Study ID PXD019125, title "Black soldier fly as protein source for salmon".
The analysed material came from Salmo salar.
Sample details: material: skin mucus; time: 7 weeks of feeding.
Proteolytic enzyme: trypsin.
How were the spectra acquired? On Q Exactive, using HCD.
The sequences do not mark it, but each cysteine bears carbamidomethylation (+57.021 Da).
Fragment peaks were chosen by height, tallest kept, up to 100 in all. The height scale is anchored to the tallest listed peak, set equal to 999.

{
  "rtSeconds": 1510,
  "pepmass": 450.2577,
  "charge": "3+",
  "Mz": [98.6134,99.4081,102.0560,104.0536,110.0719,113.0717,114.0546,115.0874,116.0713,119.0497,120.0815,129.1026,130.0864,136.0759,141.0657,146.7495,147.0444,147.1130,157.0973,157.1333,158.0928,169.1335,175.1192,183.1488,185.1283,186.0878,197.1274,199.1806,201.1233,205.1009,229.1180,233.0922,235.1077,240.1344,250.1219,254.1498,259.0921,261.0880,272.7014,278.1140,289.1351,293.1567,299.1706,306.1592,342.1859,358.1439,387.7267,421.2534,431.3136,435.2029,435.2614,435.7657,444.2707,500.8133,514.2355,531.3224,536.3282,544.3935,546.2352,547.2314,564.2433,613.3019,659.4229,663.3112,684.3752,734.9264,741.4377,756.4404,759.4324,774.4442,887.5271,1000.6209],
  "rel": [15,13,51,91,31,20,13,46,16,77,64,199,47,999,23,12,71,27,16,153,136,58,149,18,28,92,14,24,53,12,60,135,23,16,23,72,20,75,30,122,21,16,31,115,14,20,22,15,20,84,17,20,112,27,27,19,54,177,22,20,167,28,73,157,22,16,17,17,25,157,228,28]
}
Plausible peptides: {"YNAILDDLRKK": "99%"}
Mods: none | Calculated monoisotopic mass: 1347.7510 Da | Share of listed intensity explained: 61% | Neutral mass: 1347.751 Da | Stretches of unproven order: Y1-N2, R9-K10
Assigned peaks: 129.1026 -> y1-18, 130.0864 -> y1-17, 136.0759 -> imm. Y, 147.1130 -> y1, 157.1333 -> AI-28 internal, 158.0928 -> NA-28 internal, 185.1283 -> AI internal, 186.0878 -> NA internal, 201.1233 -> LD-28 internal, 229.1180 -> LD internal, 250.1219 -> a2, 261.0880 -> b2-17, 272.7014 -> y4^2+, 278.1140 -> b2, 299.1706 -> NAI internal, 387.7267 -> y6^2+, 431.3136 -> y3, 435.2614 -> y7-18^2+, 444.2707 -> y7^2+, 500.8133 -> y8^2+, 536.3282 -> y9^2+, 544.3935 -> y4, 659.4229 -> y5, 756.4404 -> y6-18, 774.4442 -> y6, 887.5271 -> y7, 1000.6209 -> y8